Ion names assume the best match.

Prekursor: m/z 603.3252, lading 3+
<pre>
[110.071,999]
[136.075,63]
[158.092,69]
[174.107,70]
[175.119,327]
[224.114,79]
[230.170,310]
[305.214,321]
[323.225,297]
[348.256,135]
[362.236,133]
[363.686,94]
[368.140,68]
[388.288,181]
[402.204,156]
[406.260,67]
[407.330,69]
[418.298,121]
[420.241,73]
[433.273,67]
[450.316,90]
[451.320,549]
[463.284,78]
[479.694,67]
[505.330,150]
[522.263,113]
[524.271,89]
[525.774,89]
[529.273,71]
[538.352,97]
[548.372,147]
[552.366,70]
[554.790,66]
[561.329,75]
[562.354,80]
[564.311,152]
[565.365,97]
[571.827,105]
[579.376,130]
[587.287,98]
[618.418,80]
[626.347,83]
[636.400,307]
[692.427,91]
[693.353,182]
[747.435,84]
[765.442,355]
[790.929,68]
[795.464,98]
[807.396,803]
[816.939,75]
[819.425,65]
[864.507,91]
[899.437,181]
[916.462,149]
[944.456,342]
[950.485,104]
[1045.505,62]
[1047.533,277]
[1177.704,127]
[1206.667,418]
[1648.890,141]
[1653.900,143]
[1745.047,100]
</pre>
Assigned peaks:
ion	m/z
y_1 +K[+304.2071]	451.320
y_2 +Q	579.376
y_3 +G	636.400
y_4 +E	765.442
y_5 +V	864.507
b_1 +[+304.2071]-G	362.236
b_2 +W[+15.9949]	564.311
b_3 +E	693.353
b_4 +N	807.396
b_5 +H	944.456
b_6(2+) +V	522.263
y_2-NH3	562.354
y_4-H2O	747.435
a_5	916.462
Imm-H	110.071
whole tag	305.214
Proposed peptide: [+304.2071]-GW[+15.9949]ENHVEGQK[+304.2071] [0.90]
Modified residues: a TMTpro tag on the N-terminus, oxidation on W2 and a TMTpro tag on K10 | Precursor mass error: +1.5 ppm | Explained intensity: 45% | Bond coverage: 9 of 9 | Protein's organism: Mus musculus | Observed mass: 1806.954 Da | Order not shown by the fragments: none

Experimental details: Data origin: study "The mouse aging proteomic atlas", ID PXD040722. Sample origin: Mus musculus. Proteolysis: trypsin. Tandem mass spectra were obtained on Orbitrap Fusion Lumos.